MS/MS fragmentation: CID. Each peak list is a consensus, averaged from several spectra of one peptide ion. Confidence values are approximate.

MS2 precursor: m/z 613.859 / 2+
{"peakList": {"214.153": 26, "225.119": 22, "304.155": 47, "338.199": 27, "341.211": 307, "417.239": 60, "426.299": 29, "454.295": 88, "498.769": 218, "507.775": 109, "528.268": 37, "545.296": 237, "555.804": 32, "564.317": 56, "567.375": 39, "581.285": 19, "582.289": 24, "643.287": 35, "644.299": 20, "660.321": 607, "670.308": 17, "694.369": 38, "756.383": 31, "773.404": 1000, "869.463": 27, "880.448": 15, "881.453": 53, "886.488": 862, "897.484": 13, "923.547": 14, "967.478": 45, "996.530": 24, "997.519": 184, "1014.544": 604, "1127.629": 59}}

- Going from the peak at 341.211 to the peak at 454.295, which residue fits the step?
  That is a gap of 113.084, so it matches leucine or isoleucine (L/I) (residue mass 113.084).

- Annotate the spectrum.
  773.404  y6+
886.488  y7+
660.321  y5+
1014.544  y8+
341.211  b3+
545.296  y4+
498.769  y8-H2O++
997.519  y8-NH3+
507.775  y8++
454.295  b4+
417.239  y3+
1127.629  y9+
564.317  y9++
304.155  y2+
567.375  b5+
528.268  y4-NH3+
643.287  y5-NH3+
555.804  y9-NH3++
756.383  y6-NH3+
426.299  a4+
869.463  y7-NH3+
996.530  y8-H2O+
644.299  y5-NH3+ M+1
923.547  b8+

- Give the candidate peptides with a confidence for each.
  VLQILDQLER
Confidence: 99%